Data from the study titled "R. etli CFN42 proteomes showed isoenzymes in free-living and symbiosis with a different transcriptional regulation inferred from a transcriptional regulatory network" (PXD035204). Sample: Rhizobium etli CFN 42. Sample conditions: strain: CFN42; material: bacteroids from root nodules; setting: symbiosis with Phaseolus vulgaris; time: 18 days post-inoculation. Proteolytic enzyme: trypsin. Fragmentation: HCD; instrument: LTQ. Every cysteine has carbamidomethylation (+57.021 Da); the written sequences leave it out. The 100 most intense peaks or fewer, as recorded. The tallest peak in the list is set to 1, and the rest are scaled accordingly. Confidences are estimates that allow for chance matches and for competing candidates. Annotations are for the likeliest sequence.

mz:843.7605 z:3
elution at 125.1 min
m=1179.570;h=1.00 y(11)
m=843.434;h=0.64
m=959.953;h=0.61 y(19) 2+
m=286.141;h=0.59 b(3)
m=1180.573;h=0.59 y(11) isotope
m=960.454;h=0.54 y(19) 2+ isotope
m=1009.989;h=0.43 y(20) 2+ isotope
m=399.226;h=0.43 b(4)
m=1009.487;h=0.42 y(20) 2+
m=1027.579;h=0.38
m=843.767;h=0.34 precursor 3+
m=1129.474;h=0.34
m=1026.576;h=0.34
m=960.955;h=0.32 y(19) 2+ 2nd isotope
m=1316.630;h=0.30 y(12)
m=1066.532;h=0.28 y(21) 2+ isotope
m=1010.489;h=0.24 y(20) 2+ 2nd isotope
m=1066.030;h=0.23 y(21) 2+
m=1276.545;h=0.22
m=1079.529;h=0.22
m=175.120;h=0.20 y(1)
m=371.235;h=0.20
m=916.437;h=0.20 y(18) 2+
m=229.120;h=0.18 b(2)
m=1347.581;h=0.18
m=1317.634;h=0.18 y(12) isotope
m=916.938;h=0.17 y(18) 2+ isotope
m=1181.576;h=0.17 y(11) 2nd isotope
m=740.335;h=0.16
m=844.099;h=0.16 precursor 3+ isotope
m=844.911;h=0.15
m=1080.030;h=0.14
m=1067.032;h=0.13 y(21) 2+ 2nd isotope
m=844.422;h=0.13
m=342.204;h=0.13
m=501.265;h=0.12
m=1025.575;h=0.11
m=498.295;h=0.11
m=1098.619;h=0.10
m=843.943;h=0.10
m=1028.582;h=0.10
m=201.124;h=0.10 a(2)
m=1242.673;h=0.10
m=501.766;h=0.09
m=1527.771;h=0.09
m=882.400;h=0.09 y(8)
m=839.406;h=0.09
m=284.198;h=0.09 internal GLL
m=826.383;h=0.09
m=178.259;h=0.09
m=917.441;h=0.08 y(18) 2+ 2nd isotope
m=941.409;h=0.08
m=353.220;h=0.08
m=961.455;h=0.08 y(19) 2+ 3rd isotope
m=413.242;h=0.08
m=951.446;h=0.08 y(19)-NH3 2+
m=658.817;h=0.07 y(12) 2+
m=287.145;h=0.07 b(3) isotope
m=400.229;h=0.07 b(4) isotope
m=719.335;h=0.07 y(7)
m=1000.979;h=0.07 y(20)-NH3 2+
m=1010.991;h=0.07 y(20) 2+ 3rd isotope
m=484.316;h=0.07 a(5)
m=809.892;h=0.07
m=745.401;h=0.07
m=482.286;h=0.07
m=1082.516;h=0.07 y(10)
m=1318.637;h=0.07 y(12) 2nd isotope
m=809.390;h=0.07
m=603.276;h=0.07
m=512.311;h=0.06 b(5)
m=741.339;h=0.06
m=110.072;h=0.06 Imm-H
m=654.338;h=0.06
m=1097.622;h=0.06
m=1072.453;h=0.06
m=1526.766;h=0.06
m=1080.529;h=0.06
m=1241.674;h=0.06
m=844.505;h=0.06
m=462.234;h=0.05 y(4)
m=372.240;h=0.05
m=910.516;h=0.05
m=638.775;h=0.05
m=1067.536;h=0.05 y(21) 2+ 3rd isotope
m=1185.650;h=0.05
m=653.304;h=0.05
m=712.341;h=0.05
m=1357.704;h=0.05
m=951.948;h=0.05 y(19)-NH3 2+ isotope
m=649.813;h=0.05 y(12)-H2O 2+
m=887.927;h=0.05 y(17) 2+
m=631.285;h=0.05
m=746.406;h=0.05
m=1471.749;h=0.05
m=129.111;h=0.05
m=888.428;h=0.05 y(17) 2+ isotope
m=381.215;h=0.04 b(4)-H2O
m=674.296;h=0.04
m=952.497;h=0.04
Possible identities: {"IDGLLVSGSASNVHPSLYGAEATDR": 0.99}
Modifications: none
Elemental formula: C108H173N31O39
Backbone bonds with an ion: 14 of 24
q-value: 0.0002
Protein: gamma-glutamyl-gamma-aminobutyrate hydrolase (RHE_CH03620, Q2K461)
Measured neutral mass: 2528.260 Da
Residues the ladder does not order: I1-D2, S9-V13, S16-L17, G19-E21, A22-D24